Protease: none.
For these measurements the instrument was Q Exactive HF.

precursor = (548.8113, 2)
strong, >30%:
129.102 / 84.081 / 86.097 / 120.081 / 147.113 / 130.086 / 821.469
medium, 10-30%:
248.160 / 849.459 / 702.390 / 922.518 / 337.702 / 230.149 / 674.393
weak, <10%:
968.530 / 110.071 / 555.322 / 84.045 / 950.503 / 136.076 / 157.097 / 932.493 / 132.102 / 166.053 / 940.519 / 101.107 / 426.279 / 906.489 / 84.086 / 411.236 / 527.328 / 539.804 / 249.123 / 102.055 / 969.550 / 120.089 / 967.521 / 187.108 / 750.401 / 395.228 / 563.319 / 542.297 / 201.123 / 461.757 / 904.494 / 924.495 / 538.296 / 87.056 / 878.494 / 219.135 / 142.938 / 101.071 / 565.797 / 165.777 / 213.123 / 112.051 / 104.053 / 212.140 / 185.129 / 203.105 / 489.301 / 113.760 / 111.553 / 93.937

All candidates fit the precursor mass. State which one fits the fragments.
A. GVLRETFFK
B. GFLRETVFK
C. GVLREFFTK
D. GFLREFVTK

C

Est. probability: 99%
Assigned peaks: y1 +K 147.113 | y2 +T 248.160 | y3 +F 395.228 | y4 +F 542.297 | y7 +LRE 940.519 | b2 +GV 157.097 | b4 +LR 426.279 | b5 +E 555.322 | b6 +F 702.390 | b7 +F 849.459 | b8 +T 950.503 | y1-NH3 130.086 | y2-H2O 230.149 | y7-H2O 922.518 | y7-H2O^2 461.757 | b5-NH3 538.296 | b8-H2O 932.493 | a2 129.102 | a5 527.328 | a6 674.393 | a7 821.469 | parent-H2O^2 539.804 | int. FT 249.123 | imm(E-H2O) 84.045 | imm(K-NH3) 84.081 | imm(L/I) 86.097 | imm(K) 101.107 | imm(E) 102.055 | imm(F) 120.081